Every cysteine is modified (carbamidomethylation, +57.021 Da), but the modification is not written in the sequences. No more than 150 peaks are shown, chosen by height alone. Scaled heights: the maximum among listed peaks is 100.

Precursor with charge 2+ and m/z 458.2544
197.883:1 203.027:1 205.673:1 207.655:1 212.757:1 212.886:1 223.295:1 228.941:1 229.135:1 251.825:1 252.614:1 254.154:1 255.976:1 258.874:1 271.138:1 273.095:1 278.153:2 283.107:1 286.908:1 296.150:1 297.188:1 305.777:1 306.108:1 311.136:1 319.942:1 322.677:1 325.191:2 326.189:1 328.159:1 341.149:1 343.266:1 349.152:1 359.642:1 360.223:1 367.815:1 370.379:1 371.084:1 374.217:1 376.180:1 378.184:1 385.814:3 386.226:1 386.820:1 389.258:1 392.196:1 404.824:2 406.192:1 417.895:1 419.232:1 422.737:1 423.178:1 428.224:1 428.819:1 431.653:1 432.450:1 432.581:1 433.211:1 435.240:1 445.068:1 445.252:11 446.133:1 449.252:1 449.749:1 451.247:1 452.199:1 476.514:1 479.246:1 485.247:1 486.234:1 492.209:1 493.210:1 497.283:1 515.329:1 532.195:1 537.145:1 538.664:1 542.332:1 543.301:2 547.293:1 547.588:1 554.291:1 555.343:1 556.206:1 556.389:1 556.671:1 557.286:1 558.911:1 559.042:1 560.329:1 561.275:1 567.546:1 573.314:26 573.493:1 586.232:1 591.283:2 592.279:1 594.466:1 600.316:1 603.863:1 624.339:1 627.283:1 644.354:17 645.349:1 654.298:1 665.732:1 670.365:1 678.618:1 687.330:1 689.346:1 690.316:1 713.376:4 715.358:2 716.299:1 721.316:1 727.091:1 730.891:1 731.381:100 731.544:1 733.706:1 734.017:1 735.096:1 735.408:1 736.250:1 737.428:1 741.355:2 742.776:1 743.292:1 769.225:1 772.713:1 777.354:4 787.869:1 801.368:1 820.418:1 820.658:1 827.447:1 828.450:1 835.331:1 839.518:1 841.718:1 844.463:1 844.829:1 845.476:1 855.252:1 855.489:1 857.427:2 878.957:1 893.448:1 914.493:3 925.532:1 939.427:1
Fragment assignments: y3 +QAR (374.217) | y4 +A (445.252) | y5 +Q (573.314) | y6 +A (644.354) | y6++ (322.677) | y7 +S (731.381) | y8 +L (844.463) | y8++ (422.737) | b7 (670.365) | y2-NH3 (229.135) | y4-NH3 (428.224) | y7-H2O (713.376) | y8-NH3 (827.447) | b3-H2O (254.154) | b4-H2O (325.191) | precursor-H2O++ (449.252) | precursor-NH3++ (449.749) | y8-NH3 M+1 (828.450)
Potential peptides:
- ALSAQAQAR (confident)
Mods: none; Elemental formula: C37H66N14O13; Mass error: +0.9 ppm; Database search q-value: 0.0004; Precursor neutral mass: 914.494 Da

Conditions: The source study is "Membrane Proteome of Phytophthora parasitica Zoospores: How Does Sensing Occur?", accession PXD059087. The sample analysed here came from Phytophthora nicotianae. Recorded for this sample: material: zoospore flagella membrane fraction; time: zoospore stage; medium: V8 liquid medium, then 2% water agar for 7 days, zoospores released in water; extract: membrane-enriched (Mem-PER), SDS-PAGE gel band in-gel tryptic digest. The enzyme used for digestion was trypsin. Which instrument? timsTOF Pro.